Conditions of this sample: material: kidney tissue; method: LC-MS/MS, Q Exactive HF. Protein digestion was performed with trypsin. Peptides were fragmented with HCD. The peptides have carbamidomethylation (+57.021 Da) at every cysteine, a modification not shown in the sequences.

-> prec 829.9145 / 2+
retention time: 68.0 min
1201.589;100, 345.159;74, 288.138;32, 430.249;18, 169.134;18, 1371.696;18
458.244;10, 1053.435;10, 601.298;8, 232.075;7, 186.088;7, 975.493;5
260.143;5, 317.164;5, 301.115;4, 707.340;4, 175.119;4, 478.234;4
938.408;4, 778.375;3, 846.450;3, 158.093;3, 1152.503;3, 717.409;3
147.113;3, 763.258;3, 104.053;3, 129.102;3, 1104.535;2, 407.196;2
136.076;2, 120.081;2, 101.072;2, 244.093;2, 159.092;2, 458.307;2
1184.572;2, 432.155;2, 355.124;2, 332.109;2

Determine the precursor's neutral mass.
The calculation (m/z − 1.00728) × 2 returns 1657.814 Da.

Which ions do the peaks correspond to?
- 175.119: y1
- 458.307: y4
- 717.409: y6
- 846.450: y7
- 975.493: y8
- 1104.535: y9
- 1201.589: y10
- 601.298: y10^2
- 1371.696: y12
- 288.138: b2
- 345.159: b3
- 458.244: b4
- 158.093: y1-17
- 1184.572: y10-17
- 129.102: a1
- 260.143: a2
- 317.164: a3
- 430.249: a4
- 101.072: imm Q
- 104.053: imm M

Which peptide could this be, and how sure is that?
#1 [+43.0058]-IMGIPEEEQMGLLR, almost certain, 99%